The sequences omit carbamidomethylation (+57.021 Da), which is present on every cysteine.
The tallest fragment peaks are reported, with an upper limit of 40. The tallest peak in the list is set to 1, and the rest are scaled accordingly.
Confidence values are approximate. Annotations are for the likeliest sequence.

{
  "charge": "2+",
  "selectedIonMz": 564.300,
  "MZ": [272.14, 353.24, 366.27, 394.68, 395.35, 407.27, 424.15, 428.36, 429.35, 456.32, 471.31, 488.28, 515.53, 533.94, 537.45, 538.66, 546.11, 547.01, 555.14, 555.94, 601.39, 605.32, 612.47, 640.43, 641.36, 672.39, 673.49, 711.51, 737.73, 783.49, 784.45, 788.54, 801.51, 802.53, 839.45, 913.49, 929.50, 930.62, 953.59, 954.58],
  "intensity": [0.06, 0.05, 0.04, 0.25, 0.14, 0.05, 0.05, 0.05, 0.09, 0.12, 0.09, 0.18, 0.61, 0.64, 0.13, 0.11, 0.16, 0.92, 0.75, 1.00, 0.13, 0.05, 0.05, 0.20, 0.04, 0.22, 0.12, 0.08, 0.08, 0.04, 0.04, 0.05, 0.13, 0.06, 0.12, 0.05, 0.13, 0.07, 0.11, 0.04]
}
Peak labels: 488.28: y4, 601.39: y5, 672.39: y6, 801.51: y7, 929.50: y8, 456.32: b3, 640.43: b5, 711.51: b6, 839.45: b7, 953.59: b8, 272.14: y2-NH3, 471.31: y4-NH3, 783.49: y7-H2O, 784.45: y7-NH3, 428.36: a3, 612.47: a5, 555.14: parent-H2O++, 641.36: b5 M+1, 673.49: y6 M+1, 802.53: y7 M+1, 930.62: y8 M+1, 954.58: b8 M+1
Assignment: [+42.0106]-RQEAIAQNR
Match confidence: 80%
Measured neutral mass: 1126.585 Da

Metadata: The sample derives from Homo sapiens. Experimental condition: strain: MCF-7; material: cells; extract: immunoprecipitate, in-gel trypsin digest. Enzyme: trypsin. Fragments were measured at unit resolution, so match them within 0.5 m/z.